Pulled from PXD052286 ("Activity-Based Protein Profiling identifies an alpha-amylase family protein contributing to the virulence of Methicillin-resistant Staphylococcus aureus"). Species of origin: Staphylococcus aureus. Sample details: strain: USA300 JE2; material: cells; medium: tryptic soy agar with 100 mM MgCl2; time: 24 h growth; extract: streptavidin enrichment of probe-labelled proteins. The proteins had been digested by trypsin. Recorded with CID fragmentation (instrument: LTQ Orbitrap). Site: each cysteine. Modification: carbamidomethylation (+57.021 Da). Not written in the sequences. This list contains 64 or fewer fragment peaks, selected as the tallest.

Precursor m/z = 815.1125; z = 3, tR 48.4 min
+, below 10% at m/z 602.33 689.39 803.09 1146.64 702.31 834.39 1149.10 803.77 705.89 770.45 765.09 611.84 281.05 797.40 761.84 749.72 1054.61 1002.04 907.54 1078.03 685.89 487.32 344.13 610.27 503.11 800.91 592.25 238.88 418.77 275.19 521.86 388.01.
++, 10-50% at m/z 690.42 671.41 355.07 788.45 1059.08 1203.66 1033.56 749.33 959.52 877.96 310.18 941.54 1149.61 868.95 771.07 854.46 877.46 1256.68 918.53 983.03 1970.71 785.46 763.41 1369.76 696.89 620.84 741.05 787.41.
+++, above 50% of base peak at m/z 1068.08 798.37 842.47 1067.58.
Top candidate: AHTITIVGLGNYGIDDLPLGIYK [fairly confident, 90%]
Formula: C113H179N27O33 | Error: -0.1 ppm | Bonds covered: 8 of 22 | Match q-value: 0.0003 | Precursor neutral mass: 2442.316 Da | Stretches of unproven order: A1-V7, G8-Y12, D16-L17, P18-I21
Explained peaks: 310.18 [y2]; 602.33 [y11^2+]; 611.84 [b12-18^2+]; 620.84 [b12^2+]; 690.42 [y6]; 696.89 [b14-18^2+]; 705.89 [b14^2+]; 763.41 [b15^2+]; 854.46 [y16^2+]; 868.95 [b17-17^2+]; 877.46 [b17^2+]; 877.96 [b17^2+ iso1]; 918.53 [y8]; 1002.04 [b20-18^2+]; 1033.56 [y9]; 1067.58 [b21^2+]; 1068.08 [b21^2+ iso1]; 1146.64 [y10]; 1149.10 [b22^2+]; 1149.61 [b22^2+ iso1]; 1203.66 [y11]